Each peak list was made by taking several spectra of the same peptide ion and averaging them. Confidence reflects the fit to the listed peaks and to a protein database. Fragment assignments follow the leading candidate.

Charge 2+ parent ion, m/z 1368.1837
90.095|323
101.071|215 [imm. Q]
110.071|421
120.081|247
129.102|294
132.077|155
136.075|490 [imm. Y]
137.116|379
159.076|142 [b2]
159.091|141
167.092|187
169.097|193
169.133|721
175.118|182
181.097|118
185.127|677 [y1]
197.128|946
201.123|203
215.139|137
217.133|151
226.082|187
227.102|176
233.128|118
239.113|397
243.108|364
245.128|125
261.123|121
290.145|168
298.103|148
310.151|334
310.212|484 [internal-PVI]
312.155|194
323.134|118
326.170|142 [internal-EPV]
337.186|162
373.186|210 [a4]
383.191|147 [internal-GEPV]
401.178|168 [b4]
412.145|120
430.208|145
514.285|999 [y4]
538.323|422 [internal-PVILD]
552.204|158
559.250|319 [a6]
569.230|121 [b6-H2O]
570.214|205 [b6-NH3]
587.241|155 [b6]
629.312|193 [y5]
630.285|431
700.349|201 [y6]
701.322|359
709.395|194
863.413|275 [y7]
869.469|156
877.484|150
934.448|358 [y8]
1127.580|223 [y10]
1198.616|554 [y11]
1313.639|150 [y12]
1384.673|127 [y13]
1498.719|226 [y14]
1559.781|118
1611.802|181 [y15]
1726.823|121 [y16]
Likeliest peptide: ASNQGEPVILDINADAGK(+8.01)AYADTVER(+10.01) (99%)
Mods: a heavy SILAC label on K18 and a heavy SILAC label on R26; Chemical formula: C103[13C]12H185N27[15N]6O43; Calculated mass: 2734.3529 Da; Share of listed intensity explained: 45%; Bonds covered: 16 of 25; Protein: Septum site-determining protein MinD (minD, P0AEZ3); Protein's organism: Escherichia coli; Residues whose order the peaks leave open: A1-S2, N3-Q4, G5-E6, P7-L10, G17-K18, T23-E25

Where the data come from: The sample was prepared from Escherichia coli. Ions fragmented via HCD.